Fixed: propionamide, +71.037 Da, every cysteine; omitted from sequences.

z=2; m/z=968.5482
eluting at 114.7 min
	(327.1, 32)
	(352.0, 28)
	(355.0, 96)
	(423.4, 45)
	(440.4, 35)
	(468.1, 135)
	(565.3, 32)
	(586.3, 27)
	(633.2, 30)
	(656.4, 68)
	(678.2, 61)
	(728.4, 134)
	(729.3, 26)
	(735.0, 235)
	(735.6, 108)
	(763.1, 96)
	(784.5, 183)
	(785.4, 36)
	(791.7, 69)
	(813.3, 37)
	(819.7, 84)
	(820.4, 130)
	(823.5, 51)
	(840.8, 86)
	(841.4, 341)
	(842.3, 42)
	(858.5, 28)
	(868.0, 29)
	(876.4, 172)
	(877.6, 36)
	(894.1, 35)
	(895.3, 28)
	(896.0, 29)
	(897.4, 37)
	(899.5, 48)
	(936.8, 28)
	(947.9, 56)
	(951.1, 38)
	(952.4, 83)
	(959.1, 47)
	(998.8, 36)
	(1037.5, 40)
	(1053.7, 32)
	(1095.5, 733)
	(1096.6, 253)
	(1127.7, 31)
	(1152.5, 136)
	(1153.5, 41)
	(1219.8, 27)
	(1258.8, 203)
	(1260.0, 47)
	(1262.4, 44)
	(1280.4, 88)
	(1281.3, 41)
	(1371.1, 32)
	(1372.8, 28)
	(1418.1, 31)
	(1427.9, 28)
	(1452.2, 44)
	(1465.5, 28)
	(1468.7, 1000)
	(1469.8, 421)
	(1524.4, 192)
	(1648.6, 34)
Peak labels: 656.4 (y6) | 784.5 (y7 +Q) | 899.5 (y8 +D) | 1095.5 (y10 +PV) | 1258.8 (y11 +Y) | 1468.7 (y13 +PL) | 735.0 (y13²⁺) | 820.4 (y15²⁺ +GL) | 876.4 (y16²⁺ +I) | 355.0 (b4) | 468.1 (b5 +L) | 565.3 (b6 +P) | 678.2 (b7 +L) | 841.4 (b8 +Y) | 1037.5 (b10 +PV) | 1152.5 (b11 +D) | 1280.4 (b12 +Q) | 823.5 (b8-H2O) | 327.1 (a4) | 440.4 (a5) | 813.3 (a8) | 785.4 (y7+i) | 842.3 (b8+i) | 1096.6 (y10+i) | 1153.5 (b11+i) | 1281.3 (b12+i) | 1469.8 (y13+i)
First choice: LAIGLPLYPVDQPSPISR
Chance of being right: 99%
PTMs: none
Molecular formula: C90H146N22O25
Monoisotopic mass: 1935.0829 Da
Mass error: -0.6 ppm
Protein: 4Fe-4S dicluster domain-containing protein (CPZ25_004980, A0A2A5TG25)
Precursor neutral mass: 1935.082 Da
Order not fixed by the main ion series: L1-A2, P9-V10, P13-R18

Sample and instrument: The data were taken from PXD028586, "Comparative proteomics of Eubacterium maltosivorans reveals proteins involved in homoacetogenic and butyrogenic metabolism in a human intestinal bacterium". Organism of origin: Eubacterium maltosivorans. Recorded for this sample: material: cells; time: late exponential phase. Cleavage enzyme: trypsin. Recorded with CID fragmentation (instrument: LTQ Orbitrap). Fragment tolerance: 0.5 m/z.